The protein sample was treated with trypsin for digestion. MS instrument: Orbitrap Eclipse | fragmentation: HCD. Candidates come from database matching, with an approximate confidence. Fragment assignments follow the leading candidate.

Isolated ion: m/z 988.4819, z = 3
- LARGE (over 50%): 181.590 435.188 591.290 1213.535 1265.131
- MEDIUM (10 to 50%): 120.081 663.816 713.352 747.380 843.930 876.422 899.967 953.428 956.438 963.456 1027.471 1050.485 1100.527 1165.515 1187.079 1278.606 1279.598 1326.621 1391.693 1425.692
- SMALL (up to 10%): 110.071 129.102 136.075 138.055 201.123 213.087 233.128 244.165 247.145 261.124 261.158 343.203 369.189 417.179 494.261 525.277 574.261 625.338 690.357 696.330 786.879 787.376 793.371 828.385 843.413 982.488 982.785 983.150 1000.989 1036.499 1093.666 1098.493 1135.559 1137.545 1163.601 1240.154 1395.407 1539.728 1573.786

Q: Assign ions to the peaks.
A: {"435.188": "y4", "591.290": "y5", "690.357": "y6", "747.380": "y7", "876.422": "y8", "963.456": "y9", "1050.485": "y10", "1165.515": "y11", "1278.606": "y12", "1391.693": "y13", "261.124": "b2", "625.338": "b6", "956.438": "b9", "1027.471": "b10", "1213.535": "b12", "1326.621": "b13", "1425.692": "b14", "1265.131": "b24^2", "417.179": "y4-18", "574.261": "y5-17", "233.128": "a2", "982.488": "precursor-18^3", "213.087": "internal PD", "247.145": "internal VF", "261.158": "internal FL", "369.189": "internal RPD", "494.261": "internal PPAVE", "120.081": "imm. F", "136.075": "imm. Y"}

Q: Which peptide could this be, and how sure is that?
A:
  YPPPAVESDAADIVFLIDSSEGVRPDGF [0.95]

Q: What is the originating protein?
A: Collagen alpha-3(VI) chain (COL6A3, P12111), residues 1425 to 1452.

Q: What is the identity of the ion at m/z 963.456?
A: The annotation at m/z 963.456 is y9, which stands for the last 9 residues (SEGVRPDGF), charge 1+.

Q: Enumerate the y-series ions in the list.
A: y4, y5, y6, y7, y8, y9, y10, y11, y12 and y13.